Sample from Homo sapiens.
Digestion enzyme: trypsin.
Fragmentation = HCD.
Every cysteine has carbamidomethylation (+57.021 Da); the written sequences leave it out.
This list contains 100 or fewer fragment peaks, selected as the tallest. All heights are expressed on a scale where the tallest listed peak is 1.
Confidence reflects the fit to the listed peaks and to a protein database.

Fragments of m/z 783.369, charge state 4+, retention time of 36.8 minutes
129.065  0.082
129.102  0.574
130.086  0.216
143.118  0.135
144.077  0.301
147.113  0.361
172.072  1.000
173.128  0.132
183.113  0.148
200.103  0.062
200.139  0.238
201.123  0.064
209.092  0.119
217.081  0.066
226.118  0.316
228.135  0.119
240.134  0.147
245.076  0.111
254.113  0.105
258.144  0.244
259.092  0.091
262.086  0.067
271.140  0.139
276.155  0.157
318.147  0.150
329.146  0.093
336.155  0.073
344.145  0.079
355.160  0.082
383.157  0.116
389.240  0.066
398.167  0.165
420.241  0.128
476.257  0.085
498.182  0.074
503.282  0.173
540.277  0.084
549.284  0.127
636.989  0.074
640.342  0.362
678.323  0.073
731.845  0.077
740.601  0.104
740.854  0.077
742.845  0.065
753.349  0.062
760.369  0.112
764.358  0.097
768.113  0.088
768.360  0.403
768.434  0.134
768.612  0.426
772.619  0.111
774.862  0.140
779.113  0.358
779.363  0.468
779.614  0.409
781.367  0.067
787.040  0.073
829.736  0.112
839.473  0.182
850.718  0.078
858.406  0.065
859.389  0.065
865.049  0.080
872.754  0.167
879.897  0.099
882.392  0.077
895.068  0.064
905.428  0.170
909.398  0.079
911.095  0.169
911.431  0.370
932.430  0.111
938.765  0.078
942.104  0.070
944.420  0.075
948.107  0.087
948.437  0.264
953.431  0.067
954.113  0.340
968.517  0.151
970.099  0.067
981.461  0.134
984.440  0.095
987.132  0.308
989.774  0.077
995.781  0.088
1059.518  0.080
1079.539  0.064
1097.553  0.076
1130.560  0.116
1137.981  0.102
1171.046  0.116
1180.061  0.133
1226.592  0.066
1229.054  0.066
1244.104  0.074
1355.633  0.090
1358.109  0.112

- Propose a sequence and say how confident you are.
  (carb)-QVEDEKNSFREQLEEEEEAKHNLEK
Confidence: confident, 99%

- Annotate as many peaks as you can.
  129.102 = y1-H2O, 130.086 = y1-NH3, 144.077 = a1, 147.113 = y1, 172.072 = b1, 200.139 = int AK, 217.081 = int ED-CO, 228.135 = int NL, 245.076 = int ED, 254.113 = b2-NH3, 258.144 = y2-H2O, 259.092 = int EE, 271.140 = b2, 276.155 = y2, 344.145 = int VED, 383.157 = b3-NH3, 389.240 = y3, 420.241 = y7++, 498.182 = b4-NH3, 503.282 = y4, 540.277 = y9-H2O++, 549.284 = y9++, 640.342 = y5, 678.323 = y11++, 740.601 = y24++++, 740.854 = y24++++ M+1, 742.845 = y12++, 768.434 = y6, 779.113 = precursor-NH3++++, 779.363 = precursor-NH3++++ M+1, 779.614 = precursor-NH3++++ M+2, 787.040 = y19+++, 829.736 = y20+++, 839.473 = y7, 872.754 = y21+++, 879.897 = b14-NH3++, 911.095 = y22+++, 911.431 = y22+++ M+1, 944.420 = b15-NH3++, 954.113 = y23+++, 968.517 = y8, 987.132 = y24+++, 1097.553 = y9, 1137.981 = b18-NH3++, 1171.046 = y19-H2O++, 1180.061 = y19++, 1226.592 = y10, 1244.104 = y20++, 1355.633 = y11